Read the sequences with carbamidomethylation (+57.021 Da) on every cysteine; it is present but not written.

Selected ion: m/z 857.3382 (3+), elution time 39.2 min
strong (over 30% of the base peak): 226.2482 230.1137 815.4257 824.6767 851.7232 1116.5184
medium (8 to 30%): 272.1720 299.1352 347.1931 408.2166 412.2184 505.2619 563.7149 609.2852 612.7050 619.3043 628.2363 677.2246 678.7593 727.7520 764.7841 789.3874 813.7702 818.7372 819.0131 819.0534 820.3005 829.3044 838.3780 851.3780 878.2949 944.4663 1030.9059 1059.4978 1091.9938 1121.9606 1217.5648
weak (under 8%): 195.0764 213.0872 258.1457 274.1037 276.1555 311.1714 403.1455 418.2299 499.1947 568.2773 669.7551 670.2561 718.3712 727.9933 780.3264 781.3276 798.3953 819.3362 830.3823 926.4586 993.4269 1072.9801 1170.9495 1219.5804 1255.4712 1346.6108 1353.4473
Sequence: TQS[Phospho]IDRS[Phospho]M[Oxidation]EETGDEPVNSAAEK (confidence 99%)
Elemental formula: C95H158N28O49P2S; Share of listed intensity explained: 71%; Measured neutral mass: 2568.993 Da
Fragment annotation: b2-NH3 213.0872, b2 230.1137, y2-H2O 258.1457, int TGD 274.1037, y2 276.1555, b3-H3PO4 299.1352, int PVN 311.1714, y3 347.1931, int ETGD 403.1455, y8(2+) 408.2166, b4-H3PO4 412.2184, y4 418.2299, b8-H3PO4(2+) 499.1947, y5 505.2619, b9-H3PO4(2+) 563.7149, y12(2+) 609.2852, b9(2+) 612.7050, y6 619.3043, b10-H3PO4(2+) 628.2363, b10(2+) 677.2246, b11-H3PO4(2+) 678.7593, y7 718.3712, b11(2+) 727.7520, b13-H3PO4(2+) 764.7841, b6 781.3276, y8-NH3 798.3953, b13(2+) 813.7702, y8 815.4257, p-H3PO4(3+) 824.6767, b14-H3PO4(2+) 829.3044, b14(2+) 878.2949, y9-H2O 926.4586, y9 944.4663, y18(2+) 1030.9059, y10 1059.4978, y11 1116.5184, y20-H3PO4(2+) 1121.9606, y20(2+) 1170.9495, y12 1217.5648, b10-H3PO4 1255.4712, y13 1346.6108, b10 1353.4473

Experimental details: Derived from Arabidopsis thaliana. The study tracks how the Arabidopsis phosphoproteome responds to abscisic acid over time in shoots and roots. Two-week-old wild-type Col-0 seedlings were treated with 50 µM ABA for 0, 15, 30 and 90 min, with three independent biological replicates per condition. Sample details: strain: Col-0; genotype: wild type; material: root; treatment: abscisic acid (ABA); dose: 50 µM; time: 0 min; extract: phosphopeptide enrichment (HAMMOC). Proteolysis: trypsin. Spectra were recorded on Q Exactive using HCD fragmentation.